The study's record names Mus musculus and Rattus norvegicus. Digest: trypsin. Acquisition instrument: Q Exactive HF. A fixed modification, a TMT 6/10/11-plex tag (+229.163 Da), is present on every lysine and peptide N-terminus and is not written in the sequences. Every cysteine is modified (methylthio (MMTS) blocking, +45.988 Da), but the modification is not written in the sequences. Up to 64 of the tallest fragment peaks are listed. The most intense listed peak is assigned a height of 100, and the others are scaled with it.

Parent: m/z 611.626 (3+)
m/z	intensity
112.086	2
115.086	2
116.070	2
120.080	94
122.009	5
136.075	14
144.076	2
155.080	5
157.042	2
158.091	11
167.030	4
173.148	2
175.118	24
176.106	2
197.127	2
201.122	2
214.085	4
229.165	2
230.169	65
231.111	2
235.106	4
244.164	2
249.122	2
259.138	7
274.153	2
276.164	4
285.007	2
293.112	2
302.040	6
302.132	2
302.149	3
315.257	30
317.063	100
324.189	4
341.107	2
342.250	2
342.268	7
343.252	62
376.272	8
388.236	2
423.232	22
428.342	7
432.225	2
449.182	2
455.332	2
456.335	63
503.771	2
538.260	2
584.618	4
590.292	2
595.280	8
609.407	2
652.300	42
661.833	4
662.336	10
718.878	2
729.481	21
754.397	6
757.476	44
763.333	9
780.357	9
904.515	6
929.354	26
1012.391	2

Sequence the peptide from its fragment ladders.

The precursor appears at m/z 611.626 with charge 3+; its neutral mass is 1831.856 Da.

y series, read from the C-terminus, starting from water plus a proton (19.018):
y1 175.118: +156.100 = R
y2 276.164: +101.046 = T
y3 423.232: +147.068 = F
y4 538.260: +115.028 = D
y5 595.280: +57.020 = G
y6 652.300: +57.020 = G
y7 780.357: +128.057 = Q
y8 929.354: +148.997 = C(+45.99)
MH+ - last y ion: 903.51 = a stretch that the mass alone does not identify

Reading from the N-terminal end, the b series starts at a proton (1.007):
b1 343.252: +342.245 = L/I with the terminal +229.16
b2 456.335: +113.083 = L/I
b(n) 757.476: +301.141 = a stretch that the mass alone does not identify
b(n) 904.515: +147.039 = M(+15.99)

Reading, N- to C-terminus: LL[gap 301.141]M[Oxidation]CQGGDFTR (unresolved stretches are given as masses). Mass does not tell L from I, so L stands for either.

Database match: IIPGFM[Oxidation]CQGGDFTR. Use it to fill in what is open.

301.141: PGF, 301.143 by calculation
Whole peptide: calculated 1831.862 Da, measured 1831.856.

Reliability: 99%
Fragment ions:
- 112.09: immonium R-NH3
- 120.08: immonium F
- 155.08: int. PG
- 158.09: y1-NH3+
- 175.12: y1+
- 230.17: cleaved tag
- 231.11: int. FT-H2O
- 249.12: int. FT
- 259.14: y2-NH3+
- 276.16: y2+
- 302.15: int. PGF
- 315.26: a1+
- 343.25: b1+
- 423.23: y3+
- 428.34: a2+
- 449.18: int. PGFM[Oxidation]
- 456.34: b2+
- 538.26: y4+
- 590.29: prec-CH4SO+++
- 595.28: y5+
- 652.30: y6+
- 729.48: a5+
- 757.48: b5+
- 763.33: y7-NH3+
- 780.36: y7+
- 904.52: b6+
- 929.35: y8+
- 1012.39: y9-CH4SO+